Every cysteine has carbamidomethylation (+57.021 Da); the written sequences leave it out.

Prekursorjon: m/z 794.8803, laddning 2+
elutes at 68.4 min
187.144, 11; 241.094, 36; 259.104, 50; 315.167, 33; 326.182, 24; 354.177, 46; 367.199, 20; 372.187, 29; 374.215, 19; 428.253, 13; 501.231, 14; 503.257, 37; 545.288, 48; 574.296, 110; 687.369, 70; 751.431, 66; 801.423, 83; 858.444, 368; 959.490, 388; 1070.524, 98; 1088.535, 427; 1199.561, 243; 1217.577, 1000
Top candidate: [Carbamyl]-NTIEETGNLAEQAR
Confidence: 85%
Precursor error: -1.8 ppm
Matched intensity: 91%
Cleavages seen: 9 of 13
Protein match: Laminin subunit gamma-1 (LAMC1, P11047)
Position in protein: 1122-1135
Protein's organism: Homo sapiens
Precursor neutral mass: 1587.746 Da
Order taken from the database: N1-T2, N8-L9, Q12-R14
Fragment assignments: y3 = 374.215, y4 = 503.257, y5 = 574.296, y7 = 801.423, y8 = 858.444, y9 = 959.490, y10 = 1088.535, y11 = 1217.577, b2 = 259.104, b3 = 372.187, b4 = 501.231, y10-18 = 1070.524, y11-18 = 1199.561, b2-18 = 241.094, b3-18 = 354.177

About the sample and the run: Sampled organism(s): Homo sapiens. The sample: clinical group: ovarian cancer metastasis; extract: ECM enrichment, urea solubilization, trypsin digest. Proteins were proteolysed with trypsin. Spectra were acquired on Q Exactive.